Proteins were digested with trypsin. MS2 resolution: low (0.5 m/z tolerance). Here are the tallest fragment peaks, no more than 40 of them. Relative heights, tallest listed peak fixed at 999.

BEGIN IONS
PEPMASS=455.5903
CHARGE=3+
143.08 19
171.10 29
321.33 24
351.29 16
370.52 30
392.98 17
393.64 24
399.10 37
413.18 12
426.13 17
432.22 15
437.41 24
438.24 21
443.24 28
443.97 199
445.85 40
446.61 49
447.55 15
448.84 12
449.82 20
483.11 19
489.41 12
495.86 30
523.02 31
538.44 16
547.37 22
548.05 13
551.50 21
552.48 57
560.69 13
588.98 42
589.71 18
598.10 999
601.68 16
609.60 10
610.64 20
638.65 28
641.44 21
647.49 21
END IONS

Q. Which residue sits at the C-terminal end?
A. It is lysine (K).

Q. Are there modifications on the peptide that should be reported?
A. No.

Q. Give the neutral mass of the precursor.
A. Using (m/z − 1.00728) × 3, the mass is 1363.749 Da.

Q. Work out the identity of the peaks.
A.
551.50	y4
547.37	y8^2
598.10	y9^2 +T
171.10	b2 +AV

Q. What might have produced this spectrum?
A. {"AVTEHYLYIKK": 0.99}

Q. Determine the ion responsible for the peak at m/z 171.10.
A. You are looking at b2 at m/z 171.10, which corresponds to the first 2 residues (AV), charge 1+.

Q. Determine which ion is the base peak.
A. The ion y9^2 gives the peak at m/z 598.10; it corresponds to the last 9 residues (TEHYLYIKK), charge 2+.